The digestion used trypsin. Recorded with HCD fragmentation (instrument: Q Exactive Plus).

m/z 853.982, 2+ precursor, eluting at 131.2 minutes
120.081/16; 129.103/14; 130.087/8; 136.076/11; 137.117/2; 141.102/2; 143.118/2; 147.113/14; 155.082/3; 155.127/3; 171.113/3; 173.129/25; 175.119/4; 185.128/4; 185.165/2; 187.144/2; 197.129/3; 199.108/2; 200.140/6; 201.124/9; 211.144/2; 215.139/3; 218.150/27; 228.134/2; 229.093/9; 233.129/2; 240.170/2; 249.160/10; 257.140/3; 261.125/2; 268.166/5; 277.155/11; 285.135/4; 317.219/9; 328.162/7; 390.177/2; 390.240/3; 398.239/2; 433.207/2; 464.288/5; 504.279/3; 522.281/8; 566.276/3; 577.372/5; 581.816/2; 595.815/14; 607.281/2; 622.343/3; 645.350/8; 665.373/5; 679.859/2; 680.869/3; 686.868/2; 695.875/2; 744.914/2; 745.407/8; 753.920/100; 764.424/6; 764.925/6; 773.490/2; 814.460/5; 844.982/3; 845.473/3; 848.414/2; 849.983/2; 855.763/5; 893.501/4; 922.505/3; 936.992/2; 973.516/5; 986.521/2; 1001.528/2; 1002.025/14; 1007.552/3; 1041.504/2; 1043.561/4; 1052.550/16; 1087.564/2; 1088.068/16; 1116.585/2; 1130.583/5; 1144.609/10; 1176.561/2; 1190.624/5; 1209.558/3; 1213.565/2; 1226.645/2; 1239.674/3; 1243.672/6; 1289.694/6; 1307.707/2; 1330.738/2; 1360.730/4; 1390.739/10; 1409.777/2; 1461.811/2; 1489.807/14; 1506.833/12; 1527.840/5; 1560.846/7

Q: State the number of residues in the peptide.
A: Its length is 15 residues.

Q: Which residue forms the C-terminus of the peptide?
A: K, that is, lysine.

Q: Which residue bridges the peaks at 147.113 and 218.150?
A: The separation is 71.037, consistent with alanine (A) at residue mass 71.037.

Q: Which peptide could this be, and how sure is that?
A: SIPGLTERFELFVAK (prob. 0.99)

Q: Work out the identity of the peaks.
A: 120.081: F immonium, 129.103: y1-H2O, 130.087: y1-NH3, 143.118: int(GL-CO), 147.113: y1, 155.082: int(PG), 171.113: int(GL), 173.129: a2, 187.144: int(LT-CO), 197.129: int(LT-H2O), 200.140: y2-H2O, 201.124: b2, 211.144: int(IP), 215.139: int(LT), 218.150: y2, 268.166: int(IPG), 317.219: y3, 464.288: y4, 577.372: y5, 622.343: b11^2, 686.868: b12-H2O^2, 695.875: b12^2, 744.914: y13-H2O^2, 745.407: b13^2, 753.920: y13^2, 845.473: precursor-NH3^2, 1130.583: b10, 1226.645: b11-NH3, 1239.674: y10, 1243.672: b11, 1390.739: b12, 1409.777: y12, 1461.811: a13, 1489.807: b13, 1506.833: y13, 1560.846: b14

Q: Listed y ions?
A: y1, y2, y3, y4, y5, y10, y12 and y13.

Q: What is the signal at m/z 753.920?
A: m/z 753.920: y13^2, the last 13 residues (PGLTERFELFVAK), charge 2+.

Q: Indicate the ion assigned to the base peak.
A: The ion observed at m/z 753.920 is y13^2. It represents the last 13 residues (PGLTERFELFVAK), charge 2+.

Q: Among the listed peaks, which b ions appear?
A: b2, b10, b11, b12, b13 and b14.